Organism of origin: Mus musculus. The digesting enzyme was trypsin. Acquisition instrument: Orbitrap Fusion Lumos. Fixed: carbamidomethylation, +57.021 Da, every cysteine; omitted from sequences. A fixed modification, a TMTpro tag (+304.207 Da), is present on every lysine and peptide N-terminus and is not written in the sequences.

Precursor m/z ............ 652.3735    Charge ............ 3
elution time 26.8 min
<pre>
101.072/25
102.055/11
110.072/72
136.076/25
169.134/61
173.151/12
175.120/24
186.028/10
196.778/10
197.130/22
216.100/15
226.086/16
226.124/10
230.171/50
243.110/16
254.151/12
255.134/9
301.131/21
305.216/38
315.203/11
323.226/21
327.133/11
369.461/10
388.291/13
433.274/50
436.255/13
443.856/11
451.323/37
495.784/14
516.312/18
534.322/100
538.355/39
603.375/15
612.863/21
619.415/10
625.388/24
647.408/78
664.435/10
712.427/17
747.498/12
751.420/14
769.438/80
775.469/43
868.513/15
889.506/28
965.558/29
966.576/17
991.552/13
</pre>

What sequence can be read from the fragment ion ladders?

With a charge of 3+, the precursor at m/z 652.3735 amounts to 1954.099 Da as a neutral molecule.

With water plus a proton (19.018) as the starting point, the y ladder from the C-terminus reads:
y1 451.323: +432.305 = K(+304.21)
y2 538.355: +87.032 = S
y3 625.388: +87.033 = S
y4 712.427: +87.039 = S
y5 769.438: +57.011 = G
y6 868.513: +99.075 = V
y7 965.558: +97.045 = P
Taking the last y ion from MH+ leaves 989.55 = a stretch of undetermined residues

b series from the N-terminal end, starting value H+ (1.007):
b1 433.274: +432.267 = Q with the terminal +304.21
b2 534.322: +101.048 = T
b3 647.408: +113.086 = L/I
b4 775.469: +128.061 = Q
b5 889.506: +114.037 = N

Across the two ladders, b 889.506 to the complement of y 965.558: 101.05 = T

The sequence assigned to this spectrum is QTLQNTPVGSSSK, and its computed mass is 1954.098 Da. The mass differences alone cannot distinguish L from I.

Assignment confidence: confident
Fragment assignments:
534.322,b2
769.438,y5
647.408,b3
169.134,internal PV-28
433.274,b1
775.469,b4
538.355,y2
305.216,tag ion
451.323,y1
965.558,y7
889.506,b5
101.072,imm(Q)
625.388,y3
197.130,internal PV
516.312,b2-18
712.427,y4
243.110,internal QN
868.513,y6
216.100,internal NT
751.420,y5-18
254.151,internal PVG
619.415,a3